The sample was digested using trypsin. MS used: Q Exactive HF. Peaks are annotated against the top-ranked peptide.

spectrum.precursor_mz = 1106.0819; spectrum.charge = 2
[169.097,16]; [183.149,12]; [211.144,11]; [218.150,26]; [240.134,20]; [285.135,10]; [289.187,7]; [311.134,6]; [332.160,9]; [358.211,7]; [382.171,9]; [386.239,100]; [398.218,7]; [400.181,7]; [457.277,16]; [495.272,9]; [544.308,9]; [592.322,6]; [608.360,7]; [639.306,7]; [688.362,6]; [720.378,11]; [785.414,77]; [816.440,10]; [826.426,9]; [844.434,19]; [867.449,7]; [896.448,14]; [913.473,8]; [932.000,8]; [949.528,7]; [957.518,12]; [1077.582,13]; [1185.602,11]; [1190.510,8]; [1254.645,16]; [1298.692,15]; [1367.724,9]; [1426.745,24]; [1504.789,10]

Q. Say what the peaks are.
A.
218.150 y2
289.187 y3
386.239 y4
457.277 y5
544.308 y6
688.362 y8
785.414 y9
913.473 y10
1254.645 y13
1367.724 y14
1504.789 y15
826.426 y16++
844.434 b7
957.518 b8
1185.602 b10
1298.692 b11
1426.745 b12
896.448 y10-NH3
169.097 b2-H2O
332.160 b3-H2O
816.440 a7
183.149 internal PI-CO
211.144 internal PI
240.134 internal APA
285.135 internal FH
358.211 internal PIF
398.218 internal IFH
400.181 internal PGSSA
495.272 internal PIFH

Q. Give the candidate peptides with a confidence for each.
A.
1) VSYPIFHINNIQPGSSAPAAK	99%

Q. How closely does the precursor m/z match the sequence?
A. The theoretical value, m/z 1106.0815, yields a relative error of +0.4 ppm.

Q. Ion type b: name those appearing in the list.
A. b7, b8, b10, b11 and b12.

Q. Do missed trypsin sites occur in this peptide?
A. Missed cleavages: none.